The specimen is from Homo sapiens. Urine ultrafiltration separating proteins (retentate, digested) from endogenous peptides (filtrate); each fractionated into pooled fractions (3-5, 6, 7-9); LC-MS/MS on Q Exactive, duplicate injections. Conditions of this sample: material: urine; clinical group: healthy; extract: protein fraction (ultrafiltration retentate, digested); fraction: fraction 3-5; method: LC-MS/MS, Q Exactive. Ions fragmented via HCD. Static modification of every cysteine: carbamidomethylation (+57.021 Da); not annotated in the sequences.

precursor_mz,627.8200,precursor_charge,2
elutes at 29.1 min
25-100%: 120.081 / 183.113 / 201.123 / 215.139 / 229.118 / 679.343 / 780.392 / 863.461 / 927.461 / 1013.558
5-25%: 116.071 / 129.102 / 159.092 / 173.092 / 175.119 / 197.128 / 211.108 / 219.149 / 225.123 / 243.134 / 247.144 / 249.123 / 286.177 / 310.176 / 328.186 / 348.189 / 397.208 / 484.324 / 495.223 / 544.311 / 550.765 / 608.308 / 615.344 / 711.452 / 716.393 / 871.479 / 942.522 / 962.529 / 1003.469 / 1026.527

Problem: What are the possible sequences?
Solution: EVVFTALM[Oxidation]NSK - 90%

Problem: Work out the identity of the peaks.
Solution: 120.08 (imm. F); 129.10 (y1-H2O); 173.09 (TA internal); 201.12 (a2); 211.11 (b2-H2O); 219.15 (VF-CO internal); 229.12 (b2); 247.14 (VF internal); 249.12 (FT internal); 286.18 (TAL internal); 310.18 (b3-H2O); 328.19 (b3); 348.19 (y3); 495.22 (y4); 544.31 (y5-CH4SO); 608.31 (y5); 615.34 (y6-CH4SO); 679.34 (y6); 716.39 (y7-CH4SO); 780.39 (y7); 863.46 (y8-CH4SO); 927.46 (y8); 962.53 (y9-CH4SO); 1026.53 (y9)

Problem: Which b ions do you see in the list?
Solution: b2 and b3.

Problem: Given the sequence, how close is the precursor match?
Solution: From the calculated m/z, 627.8236, an error of -5.7 ppm follows.

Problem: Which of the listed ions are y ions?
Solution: y3, y4, y5, y6, y7, y8 and y9.